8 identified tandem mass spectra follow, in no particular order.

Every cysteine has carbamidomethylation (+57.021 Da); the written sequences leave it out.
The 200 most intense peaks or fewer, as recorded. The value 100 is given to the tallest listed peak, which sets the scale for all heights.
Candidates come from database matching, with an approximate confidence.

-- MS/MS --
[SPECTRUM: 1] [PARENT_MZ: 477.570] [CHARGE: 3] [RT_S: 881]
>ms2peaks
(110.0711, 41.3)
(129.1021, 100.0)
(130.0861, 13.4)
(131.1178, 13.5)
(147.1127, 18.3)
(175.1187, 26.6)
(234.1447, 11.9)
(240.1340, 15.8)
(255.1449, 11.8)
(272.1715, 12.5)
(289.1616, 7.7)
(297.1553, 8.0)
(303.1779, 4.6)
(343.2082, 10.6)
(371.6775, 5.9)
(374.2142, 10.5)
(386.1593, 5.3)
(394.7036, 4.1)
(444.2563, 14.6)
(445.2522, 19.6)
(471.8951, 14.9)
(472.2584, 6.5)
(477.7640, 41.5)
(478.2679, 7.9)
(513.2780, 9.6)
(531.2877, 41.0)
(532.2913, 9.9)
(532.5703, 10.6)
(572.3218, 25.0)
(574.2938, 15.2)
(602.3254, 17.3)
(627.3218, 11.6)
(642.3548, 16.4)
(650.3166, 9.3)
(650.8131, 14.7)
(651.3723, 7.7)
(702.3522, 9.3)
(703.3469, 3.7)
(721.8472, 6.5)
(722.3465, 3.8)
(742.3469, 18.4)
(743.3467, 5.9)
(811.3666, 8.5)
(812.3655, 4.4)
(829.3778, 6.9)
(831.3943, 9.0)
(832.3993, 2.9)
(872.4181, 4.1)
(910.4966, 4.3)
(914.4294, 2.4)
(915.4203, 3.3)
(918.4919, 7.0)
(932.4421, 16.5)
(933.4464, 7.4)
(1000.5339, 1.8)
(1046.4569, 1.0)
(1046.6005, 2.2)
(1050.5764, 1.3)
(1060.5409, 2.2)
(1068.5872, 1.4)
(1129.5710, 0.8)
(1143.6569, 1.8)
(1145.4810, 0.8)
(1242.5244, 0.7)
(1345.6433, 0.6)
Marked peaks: 175.12 y1, 272.17 y2, 343.21 y3, 444.26 y4, 531.29 y5, 602.33 y6, 513.28 b5, 627.32 b6, 742.35 b7, 371.68 b7^2, 829.38 b8, 255.14 y2-NH3, 811.37 b8-H2O, 471.90 parent-NH3^3, 532.29 y5 iso1, 743.35 b7 iso1, 812.37 b8-H2O iso1
Match: IRDAGNDSASTAPR
Confidence: secure, 99%
Theoretical neutral mass: 1429.6910 Da

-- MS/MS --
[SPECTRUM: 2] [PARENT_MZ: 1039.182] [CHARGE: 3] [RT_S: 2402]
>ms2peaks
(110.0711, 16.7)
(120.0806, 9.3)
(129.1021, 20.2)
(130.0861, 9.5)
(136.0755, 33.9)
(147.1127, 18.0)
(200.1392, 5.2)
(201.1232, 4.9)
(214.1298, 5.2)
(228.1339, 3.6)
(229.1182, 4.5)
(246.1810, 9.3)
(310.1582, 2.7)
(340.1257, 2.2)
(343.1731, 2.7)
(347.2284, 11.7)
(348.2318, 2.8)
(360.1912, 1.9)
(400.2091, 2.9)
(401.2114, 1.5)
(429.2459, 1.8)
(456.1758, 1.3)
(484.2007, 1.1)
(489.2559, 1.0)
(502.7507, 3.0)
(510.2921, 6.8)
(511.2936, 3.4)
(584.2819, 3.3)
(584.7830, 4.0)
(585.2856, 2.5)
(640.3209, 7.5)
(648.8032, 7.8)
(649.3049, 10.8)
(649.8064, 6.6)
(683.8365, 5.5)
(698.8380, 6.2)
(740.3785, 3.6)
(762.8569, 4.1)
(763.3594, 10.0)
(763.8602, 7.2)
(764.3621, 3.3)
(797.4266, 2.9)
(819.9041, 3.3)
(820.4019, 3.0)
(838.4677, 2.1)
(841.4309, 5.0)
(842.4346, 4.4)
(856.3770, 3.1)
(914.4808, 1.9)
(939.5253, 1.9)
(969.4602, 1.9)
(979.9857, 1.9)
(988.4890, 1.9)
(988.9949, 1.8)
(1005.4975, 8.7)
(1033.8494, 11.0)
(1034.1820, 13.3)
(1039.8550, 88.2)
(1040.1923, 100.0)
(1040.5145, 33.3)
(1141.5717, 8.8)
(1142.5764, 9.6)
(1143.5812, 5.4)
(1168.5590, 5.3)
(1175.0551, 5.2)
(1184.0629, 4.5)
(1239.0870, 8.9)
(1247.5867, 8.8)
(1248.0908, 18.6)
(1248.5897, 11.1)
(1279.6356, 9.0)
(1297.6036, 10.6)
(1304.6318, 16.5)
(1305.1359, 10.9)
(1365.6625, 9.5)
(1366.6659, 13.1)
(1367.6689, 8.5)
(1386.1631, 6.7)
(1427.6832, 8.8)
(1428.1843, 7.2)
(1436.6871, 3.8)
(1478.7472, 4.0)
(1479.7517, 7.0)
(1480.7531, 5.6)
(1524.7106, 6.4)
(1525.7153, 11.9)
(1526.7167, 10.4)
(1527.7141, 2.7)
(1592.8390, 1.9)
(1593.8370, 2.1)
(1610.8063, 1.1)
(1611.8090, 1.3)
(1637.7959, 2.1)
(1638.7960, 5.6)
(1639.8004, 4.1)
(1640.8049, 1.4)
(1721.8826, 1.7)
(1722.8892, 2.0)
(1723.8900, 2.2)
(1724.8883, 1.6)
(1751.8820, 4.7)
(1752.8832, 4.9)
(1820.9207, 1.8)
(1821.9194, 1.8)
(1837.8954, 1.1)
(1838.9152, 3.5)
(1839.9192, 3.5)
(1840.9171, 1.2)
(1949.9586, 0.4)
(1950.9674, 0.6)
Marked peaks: 147.11 y1, 246.18 y2, 347.23 y3, 510.29 y4, 838.47 y7, 1141.57 y10, 1365.66 y12, 1478.75 y13, 214.13 b2, 400.21 b3, 841.43 b8, 502.75 b9^2, 584.28 b10^2, 648.80 b11^2, 1524.71 b13, 762.86 b13^2, 1637.80 b14, 1837.90 b16, 129.10 y1-H2O, 130.09 y1-NH3, 340.13 internal SHD, 456.18 internal YYE, 110.07 Imm-H, 136.08 Imm-Y, 348.23 y3 iso1, 401.21 b3 iso1, 511.29 y4 iso1, 584.78 b10^2 iso1, 585.29 b10^2 iso2, 649.30 b11^2 iso1, 649.81 b11^2 iso2, 842.43 b8 iso1, 1142.58 y10 iso1, 1143.58 y10 iso2, 1366.67 y12 iso1, 1367.67 y12 iso2, 1479.75 y13 iso1, 1480.75 y13 iso2
Match: GRWPGSSLYYEVEILSHDSTSQLYTVK
Confidence: secure, 99%
Theoretical neutral mass: 3114.5298 Da

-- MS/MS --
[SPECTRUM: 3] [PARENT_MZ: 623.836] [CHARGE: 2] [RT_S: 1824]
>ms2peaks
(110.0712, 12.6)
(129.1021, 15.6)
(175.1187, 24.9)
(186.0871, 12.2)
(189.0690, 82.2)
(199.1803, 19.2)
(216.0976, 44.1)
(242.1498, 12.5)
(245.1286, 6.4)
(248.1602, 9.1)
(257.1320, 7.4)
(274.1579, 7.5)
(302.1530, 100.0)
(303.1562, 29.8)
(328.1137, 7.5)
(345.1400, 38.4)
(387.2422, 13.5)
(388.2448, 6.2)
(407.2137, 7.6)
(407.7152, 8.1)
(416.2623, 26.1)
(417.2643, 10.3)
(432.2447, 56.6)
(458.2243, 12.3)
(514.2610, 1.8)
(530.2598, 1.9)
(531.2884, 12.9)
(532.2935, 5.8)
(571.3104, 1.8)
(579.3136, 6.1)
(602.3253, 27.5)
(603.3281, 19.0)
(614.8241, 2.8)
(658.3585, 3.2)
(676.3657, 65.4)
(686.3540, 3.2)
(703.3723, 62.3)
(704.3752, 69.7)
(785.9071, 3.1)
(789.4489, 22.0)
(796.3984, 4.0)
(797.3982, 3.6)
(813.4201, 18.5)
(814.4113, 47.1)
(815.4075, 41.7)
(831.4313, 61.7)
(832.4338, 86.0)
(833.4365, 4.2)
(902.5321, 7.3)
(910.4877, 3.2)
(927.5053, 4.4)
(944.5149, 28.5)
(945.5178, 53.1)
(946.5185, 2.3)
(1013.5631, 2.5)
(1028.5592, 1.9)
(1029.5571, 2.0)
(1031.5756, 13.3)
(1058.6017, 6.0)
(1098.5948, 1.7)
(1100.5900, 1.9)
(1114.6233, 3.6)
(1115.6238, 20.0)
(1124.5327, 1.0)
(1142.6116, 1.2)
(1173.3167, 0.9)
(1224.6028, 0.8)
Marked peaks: 248.16 y2, 432.24 y4, 579.31 y5, 676.37 y6, 789.45 y7, 902.53 y8, 1031.58 y9, 216.10 b2, 345.14 b3, 458.22 b4, 571.31 b5, 129.10 y1-H2O, 658.36 y6-H2O, 1013.56 y9-H2O, 1142.61 y10-NH3, 328.11 b3-NH3, 530.26 internal PFPST
Match: SQEIIPFPSTK
Confidence: secure, 99%
Theoretical neutral mass: 1245.6605 Da

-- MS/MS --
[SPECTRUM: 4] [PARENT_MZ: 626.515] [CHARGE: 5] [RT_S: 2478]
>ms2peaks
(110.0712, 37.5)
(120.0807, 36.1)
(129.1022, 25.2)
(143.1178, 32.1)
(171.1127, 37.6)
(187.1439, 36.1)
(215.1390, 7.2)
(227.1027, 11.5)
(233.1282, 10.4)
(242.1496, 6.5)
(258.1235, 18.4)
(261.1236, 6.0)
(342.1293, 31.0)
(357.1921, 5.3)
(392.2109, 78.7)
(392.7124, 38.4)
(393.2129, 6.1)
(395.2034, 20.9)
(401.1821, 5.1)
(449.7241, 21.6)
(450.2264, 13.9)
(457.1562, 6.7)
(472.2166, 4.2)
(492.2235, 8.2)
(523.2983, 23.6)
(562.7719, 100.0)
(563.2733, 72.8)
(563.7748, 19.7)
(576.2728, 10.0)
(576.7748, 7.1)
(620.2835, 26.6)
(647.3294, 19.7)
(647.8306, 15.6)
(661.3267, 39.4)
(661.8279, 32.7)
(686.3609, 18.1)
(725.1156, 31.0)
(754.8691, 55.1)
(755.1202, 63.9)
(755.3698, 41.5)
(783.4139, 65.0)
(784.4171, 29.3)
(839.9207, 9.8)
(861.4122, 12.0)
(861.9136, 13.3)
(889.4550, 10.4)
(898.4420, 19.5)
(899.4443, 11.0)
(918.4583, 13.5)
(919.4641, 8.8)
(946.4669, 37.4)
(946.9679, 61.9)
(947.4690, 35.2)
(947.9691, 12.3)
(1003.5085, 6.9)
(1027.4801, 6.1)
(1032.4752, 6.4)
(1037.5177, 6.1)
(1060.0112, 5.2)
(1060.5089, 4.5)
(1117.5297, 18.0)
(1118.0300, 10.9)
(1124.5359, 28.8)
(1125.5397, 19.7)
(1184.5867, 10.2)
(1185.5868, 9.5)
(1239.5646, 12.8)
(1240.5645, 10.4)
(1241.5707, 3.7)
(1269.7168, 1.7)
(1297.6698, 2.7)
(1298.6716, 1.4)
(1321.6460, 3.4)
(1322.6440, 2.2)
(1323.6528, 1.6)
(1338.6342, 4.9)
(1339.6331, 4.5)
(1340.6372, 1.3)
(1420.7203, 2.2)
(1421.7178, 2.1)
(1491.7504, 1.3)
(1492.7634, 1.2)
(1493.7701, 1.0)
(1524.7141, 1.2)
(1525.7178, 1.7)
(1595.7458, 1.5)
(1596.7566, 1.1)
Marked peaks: 395.20 y3, 523.30 y4, 686.36 y5, 783.41 y6, 392.21 y6^2, 898.44 y7, 449.72 y7^2, 1027.48 y8, 1124.54 y9, 562.77 y9^2, 1239.56 y10, 620.28 y10^2, 1338.63 y11, 1524.71 y12, 1595.75 y13, 171.11 b2, 1297.67 b11, 143.12 a2, 227.10 internal PE, 233.13 internal PY-CO, 242.15 internal GLA, 258.12 internal AW, 261.12 internal PY, 342.13 internal DPE, 357.19 internal VAW, 401.18 internal WVD, 457.16 internal DPED, 472.22 internal AWVD, 110.07 Imm-H, 120.08 Imm-F, 392.71 y6^2 iso1, 393.21 y6^2 iso2, 450.23 y7^2 iso1, 563.27 y9^2 iso1, 563.77 y9^2 iso2, 784.42 y6 iso1, 899.44 y7 iso1, 1125.54 y9 iso1, 1240.56 y10 iso1, 1241.57 y10 iso2, 1298.67 b11 iso1, 1339.63 y11 iso1, 1340.64 y11 iso2, 1525.72 y12 iso1, 1596.76 y13 iso1
Match: IGLAEEIRHMFHVAWVDPEDPYKGYR
Confidence: secure, 99%
Theoretical neutral mass: 3127.5338 Da

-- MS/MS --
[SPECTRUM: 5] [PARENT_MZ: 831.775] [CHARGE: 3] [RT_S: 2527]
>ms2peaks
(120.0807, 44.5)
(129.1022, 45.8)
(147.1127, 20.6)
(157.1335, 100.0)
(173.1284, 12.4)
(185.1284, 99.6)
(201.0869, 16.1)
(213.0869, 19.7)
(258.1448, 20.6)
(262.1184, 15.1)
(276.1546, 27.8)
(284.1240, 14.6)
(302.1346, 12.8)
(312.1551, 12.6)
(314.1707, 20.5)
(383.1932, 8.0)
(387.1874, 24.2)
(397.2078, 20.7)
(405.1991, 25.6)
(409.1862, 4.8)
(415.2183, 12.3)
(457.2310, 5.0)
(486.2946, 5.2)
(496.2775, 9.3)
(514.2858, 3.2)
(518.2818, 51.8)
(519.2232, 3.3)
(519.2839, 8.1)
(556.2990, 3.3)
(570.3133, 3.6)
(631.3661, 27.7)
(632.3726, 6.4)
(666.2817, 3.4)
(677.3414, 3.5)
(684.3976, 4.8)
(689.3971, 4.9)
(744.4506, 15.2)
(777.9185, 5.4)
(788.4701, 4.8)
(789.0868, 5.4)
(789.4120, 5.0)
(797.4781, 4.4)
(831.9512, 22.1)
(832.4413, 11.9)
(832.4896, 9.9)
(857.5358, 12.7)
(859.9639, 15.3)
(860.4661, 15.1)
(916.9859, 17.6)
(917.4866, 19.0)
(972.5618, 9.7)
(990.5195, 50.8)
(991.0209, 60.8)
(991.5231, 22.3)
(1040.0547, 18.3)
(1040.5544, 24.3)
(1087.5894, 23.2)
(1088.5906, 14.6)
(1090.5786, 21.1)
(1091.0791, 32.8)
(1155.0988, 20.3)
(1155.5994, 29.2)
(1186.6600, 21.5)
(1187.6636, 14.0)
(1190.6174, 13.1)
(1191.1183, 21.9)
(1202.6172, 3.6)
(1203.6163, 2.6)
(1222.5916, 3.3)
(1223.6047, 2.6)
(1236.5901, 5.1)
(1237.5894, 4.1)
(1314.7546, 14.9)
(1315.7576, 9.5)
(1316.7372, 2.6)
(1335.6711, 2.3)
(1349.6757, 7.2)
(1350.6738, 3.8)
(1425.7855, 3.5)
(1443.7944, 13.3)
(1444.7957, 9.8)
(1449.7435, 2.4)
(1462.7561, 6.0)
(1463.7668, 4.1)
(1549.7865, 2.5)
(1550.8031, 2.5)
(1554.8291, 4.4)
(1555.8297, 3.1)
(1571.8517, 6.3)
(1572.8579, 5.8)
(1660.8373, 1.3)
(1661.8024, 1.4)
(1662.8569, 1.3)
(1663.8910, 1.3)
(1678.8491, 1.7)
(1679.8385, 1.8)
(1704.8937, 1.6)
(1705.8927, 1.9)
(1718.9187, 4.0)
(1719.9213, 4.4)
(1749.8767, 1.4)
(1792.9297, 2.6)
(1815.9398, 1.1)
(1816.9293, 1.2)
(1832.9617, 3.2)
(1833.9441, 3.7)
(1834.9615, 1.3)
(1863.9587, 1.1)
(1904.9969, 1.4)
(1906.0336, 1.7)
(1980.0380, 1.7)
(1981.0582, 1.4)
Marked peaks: 147.11 y1, 276.15 y2, 405.20 y3, 518.28 y4, 631.37 y5, 744.45 y6, 857.54 y7, 972.56 y8, 1087.59 y9, 1186.66 y10, 1314.75 y11, 1443.79 y12, 1571.85 y13, 1718.92 y14, 859.96 y14^2, 1832.96 y15, 916.99 y15^2, 1980.04 y16, 990.52 y16^2, 1040.05 y17^2, 1090.58 y18^2, 1155.10 y19^2, 1190.62 y20^2, 185.13 b2, 314.17 b3, 415.22 b4, 514.29 b5, 1749.88 b15, 129.10 y1-H2O, 258.14 y2-H2O, 387.19 y3-H2O, 1425.79 y12-H2O, 1554.83 y13-NH3, 777.92 y13-NH3^2, 1815.94 y15-NH3, 397.21 b4-H2O, 496.28 b5-H2O, 157.13 a2, 486.29 a5, 201.09 internal AE, 262.12 internal FN, 284.12 internal AET-H2O, 302.13 internal AET, 409.19 internal FNF, 457.23 internal DDLL, 519.22 internal NFQE, 120.08 Imm-F, 519.28 y4 iso1, 632.37 y5 iso1, 860.47 y14^2 iso1, 917.49 y15^2 iso1, 991.02 y16^2 iso1, 991.52 y16^2 iso2, 1040.55 y17^2 iso1, 1088.59 y9 iso1, 1091.08 y18^2 iso1, 1155.60 y19^2 iso1, 1187.66 y10 iso1, 1191.12 y20^2 iso1, 1315.76 y11 iso1, 1444.80 y12 iso1, 1555.83 y13-NH3 iso1, 1572.86 y13 iso1, 1719.92 y14 iso1, 1816.93 y15-NH3 iso1
Match: LAETVFNFQEKVDDLLIIEEK
Confidence: secure, 99%
Theoretical neutral mass: 2492.3050 Da

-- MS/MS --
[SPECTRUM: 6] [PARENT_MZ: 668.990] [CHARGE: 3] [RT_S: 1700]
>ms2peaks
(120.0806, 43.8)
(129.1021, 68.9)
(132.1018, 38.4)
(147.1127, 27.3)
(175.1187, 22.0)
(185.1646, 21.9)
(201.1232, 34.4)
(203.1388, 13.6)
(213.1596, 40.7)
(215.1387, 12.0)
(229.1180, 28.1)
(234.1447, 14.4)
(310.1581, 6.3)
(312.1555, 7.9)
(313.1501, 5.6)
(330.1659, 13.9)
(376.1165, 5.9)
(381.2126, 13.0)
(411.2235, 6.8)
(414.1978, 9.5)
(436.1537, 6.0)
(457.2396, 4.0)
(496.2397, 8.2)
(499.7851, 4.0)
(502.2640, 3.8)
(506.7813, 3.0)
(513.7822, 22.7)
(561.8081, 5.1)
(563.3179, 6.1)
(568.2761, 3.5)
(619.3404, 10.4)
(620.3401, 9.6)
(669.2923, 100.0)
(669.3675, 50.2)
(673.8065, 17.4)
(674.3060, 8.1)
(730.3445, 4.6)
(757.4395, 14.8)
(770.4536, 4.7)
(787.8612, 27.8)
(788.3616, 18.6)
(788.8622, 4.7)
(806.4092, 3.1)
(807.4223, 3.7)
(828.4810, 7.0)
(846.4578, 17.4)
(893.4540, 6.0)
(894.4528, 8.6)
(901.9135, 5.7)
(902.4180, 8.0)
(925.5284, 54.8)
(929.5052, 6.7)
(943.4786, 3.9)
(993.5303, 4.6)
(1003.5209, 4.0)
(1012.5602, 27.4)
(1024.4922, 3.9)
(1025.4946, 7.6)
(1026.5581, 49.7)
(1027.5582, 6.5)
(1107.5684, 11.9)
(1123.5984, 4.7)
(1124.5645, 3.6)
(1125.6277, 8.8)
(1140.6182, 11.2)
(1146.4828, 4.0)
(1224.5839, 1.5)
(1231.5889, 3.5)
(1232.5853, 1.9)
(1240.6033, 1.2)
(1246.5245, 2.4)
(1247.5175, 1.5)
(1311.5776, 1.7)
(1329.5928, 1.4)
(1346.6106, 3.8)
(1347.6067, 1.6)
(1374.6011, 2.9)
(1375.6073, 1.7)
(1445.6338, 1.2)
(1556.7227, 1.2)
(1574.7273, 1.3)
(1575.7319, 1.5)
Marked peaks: 132.10 y1, 203.14 y2, 229.12 b2, 330.17 b3, 1231.59 b11, 1346.61 b12, 673.81 b12^2, 730.34 b13^2, 1574.73 b14, 787.86 b14^2, 901.91 b16^2, 312.16 b3-H2O, 411.22 b4-H2O, 201.12 a2, 674.31 b12^2 iso1, 788.36 b14^2 iso1, 788.86 b14^2 iso2, 902.42 b16^2 iso1, 1232.59 b11 iso1, 1347.61 b12 iso1, 1575.73 b14 iso1
Match: VETVKSDNKDDDIDIDAI
Confidence: probable, 90%
Theoretical neutral mass: 2003.9535 Da

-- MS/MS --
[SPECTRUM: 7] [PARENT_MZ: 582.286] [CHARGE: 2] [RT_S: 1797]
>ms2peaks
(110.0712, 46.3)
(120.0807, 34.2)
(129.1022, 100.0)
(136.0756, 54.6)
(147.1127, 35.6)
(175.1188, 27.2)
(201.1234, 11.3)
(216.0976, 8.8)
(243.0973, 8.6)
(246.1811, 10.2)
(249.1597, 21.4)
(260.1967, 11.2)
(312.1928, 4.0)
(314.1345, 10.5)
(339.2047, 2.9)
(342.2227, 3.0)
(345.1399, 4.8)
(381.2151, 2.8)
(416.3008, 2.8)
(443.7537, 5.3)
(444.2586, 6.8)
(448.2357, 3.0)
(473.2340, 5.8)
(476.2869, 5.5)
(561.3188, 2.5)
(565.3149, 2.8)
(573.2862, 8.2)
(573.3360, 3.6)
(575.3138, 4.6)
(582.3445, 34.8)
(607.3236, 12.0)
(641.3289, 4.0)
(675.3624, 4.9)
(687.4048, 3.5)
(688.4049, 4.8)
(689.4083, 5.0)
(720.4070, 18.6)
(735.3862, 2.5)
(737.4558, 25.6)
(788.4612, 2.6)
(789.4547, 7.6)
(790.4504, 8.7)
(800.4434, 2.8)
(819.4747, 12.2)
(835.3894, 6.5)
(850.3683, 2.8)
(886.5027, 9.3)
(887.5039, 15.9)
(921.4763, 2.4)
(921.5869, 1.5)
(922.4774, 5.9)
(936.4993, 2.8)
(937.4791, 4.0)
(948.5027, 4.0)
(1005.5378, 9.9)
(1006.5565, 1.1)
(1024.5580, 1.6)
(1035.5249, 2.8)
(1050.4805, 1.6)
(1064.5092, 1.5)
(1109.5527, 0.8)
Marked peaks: 175.12 y1, 448.24 y3, 561.32 y4, 675.36 y5, 835.39 y6, 1035.52 y8, 216.10 b2, 573.29 parent-H2O^2
Match: QSICNLLCR
Confidence: probable, 90%
Theoretical neutral mass: 1162.5587 Da

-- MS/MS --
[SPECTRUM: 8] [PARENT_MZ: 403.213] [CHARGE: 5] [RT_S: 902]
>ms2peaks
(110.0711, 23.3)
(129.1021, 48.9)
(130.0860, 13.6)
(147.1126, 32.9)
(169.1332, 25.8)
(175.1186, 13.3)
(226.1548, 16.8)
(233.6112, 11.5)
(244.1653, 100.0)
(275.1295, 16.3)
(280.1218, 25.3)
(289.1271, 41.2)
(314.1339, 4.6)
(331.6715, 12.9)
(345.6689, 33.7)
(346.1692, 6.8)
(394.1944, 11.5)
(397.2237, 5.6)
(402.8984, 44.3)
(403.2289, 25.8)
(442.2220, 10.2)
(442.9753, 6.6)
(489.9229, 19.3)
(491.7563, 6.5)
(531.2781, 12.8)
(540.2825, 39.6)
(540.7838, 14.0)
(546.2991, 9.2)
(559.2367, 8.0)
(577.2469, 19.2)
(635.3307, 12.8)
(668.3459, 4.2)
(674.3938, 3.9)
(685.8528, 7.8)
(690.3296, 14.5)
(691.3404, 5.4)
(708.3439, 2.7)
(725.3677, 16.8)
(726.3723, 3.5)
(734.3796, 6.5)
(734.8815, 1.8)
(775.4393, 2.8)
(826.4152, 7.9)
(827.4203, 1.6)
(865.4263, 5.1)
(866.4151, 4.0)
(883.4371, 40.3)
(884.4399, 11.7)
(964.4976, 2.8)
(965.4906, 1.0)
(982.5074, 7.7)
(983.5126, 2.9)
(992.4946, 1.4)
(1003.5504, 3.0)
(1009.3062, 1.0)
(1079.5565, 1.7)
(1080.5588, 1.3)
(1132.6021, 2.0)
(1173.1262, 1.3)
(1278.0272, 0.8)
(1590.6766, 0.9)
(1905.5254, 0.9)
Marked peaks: 147.11 y1, 244.17 y2, 577.25 b5, 289.13 b5^2, 690.33 b6, 345.67 b6^2, 394.19 b7^2, 129.10 y1-H2O, 130.09 y1-NH3, 226.15 y2-H2O, 559.24 b5-H2O, 280.12 b5-H2O^2, 110.07 Imm-H, 346.17 b6^2 iso1
Match: HSHSQLPVGTGNKRPGDPK
Confidence: probable, 90%
Theoretical neutral mass: 2011.0348 Da

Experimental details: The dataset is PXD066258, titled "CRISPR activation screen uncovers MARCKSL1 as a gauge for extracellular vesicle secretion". Source species: Homo sapiens. Digested with trypsin. The experiment used HCD for fragmentation.